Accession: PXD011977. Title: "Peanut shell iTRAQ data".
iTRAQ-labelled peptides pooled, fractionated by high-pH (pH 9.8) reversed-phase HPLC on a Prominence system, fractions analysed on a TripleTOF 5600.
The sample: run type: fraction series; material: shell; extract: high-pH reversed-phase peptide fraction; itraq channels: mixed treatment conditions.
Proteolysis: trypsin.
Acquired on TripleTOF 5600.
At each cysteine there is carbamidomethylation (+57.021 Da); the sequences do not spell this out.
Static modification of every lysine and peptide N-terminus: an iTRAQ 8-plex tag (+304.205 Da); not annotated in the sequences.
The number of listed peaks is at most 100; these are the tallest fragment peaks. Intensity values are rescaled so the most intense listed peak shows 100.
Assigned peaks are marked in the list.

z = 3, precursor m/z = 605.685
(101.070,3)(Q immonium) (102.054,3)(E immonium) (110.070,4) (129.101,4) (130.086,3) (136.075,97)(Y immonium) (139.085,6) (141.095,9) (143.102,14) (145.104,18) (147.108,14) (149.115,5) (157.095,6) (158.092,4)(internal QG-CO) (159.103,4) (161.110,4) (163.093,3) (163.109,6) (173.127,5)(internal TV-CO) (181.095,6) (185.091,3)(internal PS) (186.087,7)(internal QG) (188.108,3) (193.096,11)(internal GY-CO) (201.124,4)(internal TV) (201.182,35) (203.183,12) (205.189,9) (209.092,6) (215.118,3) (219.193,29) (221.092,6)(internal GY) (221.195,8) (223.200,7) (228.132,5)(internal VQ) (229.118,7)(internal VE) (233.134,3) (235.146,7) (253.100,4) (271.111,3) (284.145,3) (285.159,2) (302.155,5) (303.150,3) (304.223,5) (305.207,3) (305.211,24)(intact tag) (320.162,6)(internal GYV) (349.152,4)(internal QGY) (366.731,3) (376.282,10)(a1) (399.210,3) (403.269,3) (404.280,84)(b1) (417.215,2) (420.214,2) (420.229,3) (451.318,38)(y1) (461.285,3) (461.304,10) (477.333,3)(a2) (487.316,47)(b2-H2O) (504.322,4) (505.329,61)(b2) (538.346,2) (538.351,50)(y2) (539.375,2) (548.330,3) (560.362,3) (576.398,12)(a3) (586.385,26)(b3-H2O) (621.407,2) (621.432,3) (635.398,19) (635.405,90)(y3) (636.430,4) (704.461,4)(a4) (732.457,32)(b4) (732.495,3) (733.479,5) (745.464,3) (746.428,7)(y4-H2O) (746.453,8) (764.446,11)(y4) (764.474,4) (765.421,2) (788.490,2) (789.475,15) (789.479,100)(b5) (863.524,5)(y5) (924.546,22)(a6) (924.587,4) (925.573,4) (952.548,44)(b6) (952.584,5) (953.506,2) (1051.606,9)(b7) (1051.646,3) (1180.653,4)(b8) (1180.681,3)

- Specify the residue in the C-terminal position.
  K (lysine).

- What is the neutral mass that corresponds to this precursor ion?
  1814.033 Da. Working: subtract the proton mass 1.00728 from the m/z, then multiply by 3.

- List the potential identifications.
  VTVQGYVEPSK
How sure: almost certain

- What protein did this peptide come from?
  HMA domain-containing protein (Ahy_A03g016412, A0A445E352), residues 67 to 77; the same sequence is also encoded elsewhere (other genes: 1).

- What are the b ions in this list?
  b1, b2, b4, b5, b6, b7 and b8.

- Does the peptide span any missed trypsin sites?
  Zero.

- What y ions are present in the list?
  y1, y2, y3, y4 and y5.